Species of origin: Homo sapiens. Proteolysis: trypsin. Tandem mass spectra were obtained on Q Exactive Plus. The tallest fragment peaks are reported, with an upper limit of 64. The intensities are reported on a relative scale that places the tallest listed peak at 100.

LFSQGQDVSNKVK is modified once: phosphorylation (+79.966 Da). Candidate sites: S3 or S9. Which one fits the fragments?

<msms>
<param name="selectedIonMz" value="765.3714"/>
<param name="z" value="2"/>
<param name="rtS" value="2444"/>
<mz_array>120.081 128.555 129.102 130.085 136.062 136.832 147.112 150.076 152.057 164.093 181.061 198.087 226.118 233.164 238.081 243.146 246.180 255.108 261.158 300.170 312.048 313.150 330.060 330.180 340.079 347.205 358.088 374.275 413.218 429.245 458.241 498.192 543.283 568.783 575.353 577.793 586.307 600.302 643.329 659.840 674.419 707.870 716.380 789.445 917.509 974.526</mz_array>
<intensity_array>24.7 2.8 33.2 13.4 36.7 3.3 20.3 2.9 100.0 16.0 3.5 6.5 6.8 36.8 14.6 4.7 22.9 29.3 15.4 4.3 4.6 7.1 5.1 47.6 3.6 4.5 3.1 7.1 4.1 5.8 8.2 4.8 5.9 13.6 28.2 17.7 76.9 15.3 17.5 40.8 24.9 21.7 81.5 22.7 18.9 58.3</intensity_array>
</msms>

Modification at S3 explains y5+ at 575.353, y6+ at 674.419 and y9+ at 974.526; modification at S9 does not. With the modification at S3, the peptide reads LFS(+79.97)QGQDVSNKVK.

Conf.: very strong
Assignments:
120.081	immonium F
129.102	y1-H2O+
130.085	y1-NH3+
147.112	y1+
233.164	a2+
243.146	b2-H2O+
246.180	y2+
261.158	b2+
330.180	b3-H3PO4+
374.275	y3+
429.245	internal VSNK
458.241	b4-H3PO4+
543.283	y10-NH3++
575.353	y5+
586.307	y11-H3PO4++
659.840	y12-H3PO4++
674.419	y6+
716.380	parent-H3PO4++
789.445	y7+
917.509	y8+
974.526	y9+